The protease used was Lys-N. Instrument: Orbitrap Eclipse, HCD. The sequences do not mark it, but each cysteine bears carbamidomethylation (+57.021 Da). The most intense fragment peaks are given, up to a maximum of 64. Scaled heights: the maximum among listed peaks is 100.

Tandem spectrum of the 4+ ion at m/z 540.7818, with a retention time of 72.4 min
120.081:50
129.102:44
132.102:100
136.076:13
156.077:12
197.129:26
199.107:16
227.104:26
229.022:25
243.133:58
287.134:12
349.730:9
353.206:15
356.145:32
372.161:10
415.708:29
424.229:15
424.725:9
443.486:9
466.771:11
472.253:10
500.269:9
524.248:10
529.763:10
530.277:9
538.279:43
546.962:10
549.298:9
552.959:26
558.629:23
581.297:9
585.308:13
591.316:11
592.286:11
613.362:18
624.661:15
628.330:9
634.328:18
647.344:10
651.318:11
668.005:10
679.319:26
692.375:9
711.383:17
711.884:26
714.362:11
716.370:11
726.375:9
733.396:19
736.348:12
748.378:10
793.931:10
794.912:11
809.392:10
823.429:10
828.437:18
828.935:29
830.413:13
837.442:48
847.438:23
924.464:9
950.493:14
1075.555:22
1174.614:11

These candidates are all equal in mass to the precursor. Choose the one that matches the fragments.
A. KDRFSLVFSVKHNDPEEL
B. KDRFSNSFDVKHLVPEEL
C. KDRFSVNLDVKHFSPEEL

Pick C, KDRFSVNLDVKHFSPEEL. Looking at matched b and y ions, we get 5 for A, 6 for B and 13 for C.

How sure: 0.99
What each peak is:
m/z 132.102: y1 +L
m/z 714.362: y12(2+)
m/z 634.328: b5
m/z 733.396: b6 +V
m/z 847.438: b7 +N
m/z 424.229: b7(2+)
m/z 1075.555: b9 +LD
m/z 538.279: b9(2+)
m/z 1174.614: b10 +V
m/z 793.931: b13(2+) +KHF
m/z 837.442: b14(2+) +S
m/z 558.629: b14(3+)
m/z 950.493: b16(2+) +PE
m/z 243.133: y2-H2O
m/z 592.286: y10-NH3(2+)
m/z 227.104: b2-NH3
m/z 530.277: b4-NH3
m/z 716.370: b6-NH3
m/z 830.413: b7-NH3
m/z 415.708: b7-NH3(2+)
m/z 472.253: b8-NH3(2+)
m/z 529.763: b9-NH3(2+)
m/z 711.383: b12-H2O(2+)
m/z 711.884: b12-NH3(2+)
m/z 828.437: b14-H2O(2+)
m/z 828.935: b14-NH3(2+)
m/z 356.145: internal PEE
m/z 120.081: immonium F